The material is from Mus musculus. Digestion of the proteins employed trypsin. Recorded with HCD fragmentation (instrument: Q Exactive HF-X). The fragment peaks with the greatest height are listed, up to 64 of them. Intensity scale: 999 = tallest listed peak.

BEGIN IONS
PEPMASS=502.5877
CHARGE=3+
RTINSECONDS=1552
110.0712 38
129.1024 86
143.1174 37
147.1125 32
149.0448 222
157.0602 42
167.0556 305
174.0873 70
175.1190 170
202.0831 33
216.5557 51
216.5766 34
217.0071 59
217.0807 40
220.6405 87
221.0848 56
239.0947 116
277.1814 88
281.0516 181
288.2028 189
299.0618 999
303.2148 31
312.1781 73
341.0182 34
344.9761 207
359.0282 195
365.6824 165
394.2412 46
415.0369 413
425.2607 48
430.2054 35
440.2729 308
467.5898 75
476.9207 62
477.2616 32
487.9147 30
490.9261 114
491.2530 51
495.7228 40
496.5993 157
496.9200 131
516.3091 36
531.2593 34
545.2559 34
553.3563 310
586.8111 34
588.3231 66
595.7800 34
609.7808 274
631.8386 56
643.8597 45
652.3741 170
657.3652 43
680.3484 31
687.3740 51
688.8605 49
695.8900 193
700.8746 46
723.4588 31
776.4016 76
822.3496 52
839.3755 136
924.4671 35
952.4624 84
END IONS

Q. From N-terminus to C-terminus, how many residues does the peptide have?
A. It contains 12 residues.

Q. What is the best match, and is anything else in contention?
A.
* RSRNTDEMVELR (prob. 0.99)

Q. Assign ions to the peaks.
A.
609.7808: b10++
288.2028: y2
175.1190: y1
365.6824: b6++
496.9200: p-NH3+++
776.4016: y6
495.7228: b8++
516.3091: y4
430.2054: b7++
545.2559: b9++

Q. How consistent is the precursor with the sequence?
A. -0.2 ppm, based on a calculated m/z of 502.5878.

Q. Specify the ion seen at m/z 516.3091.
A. At m/z 516.3091: y4, corresponding to the last 4 residues (VELR), charge 1+.

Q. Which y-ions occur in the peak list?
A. y1, y2, y4 and y6.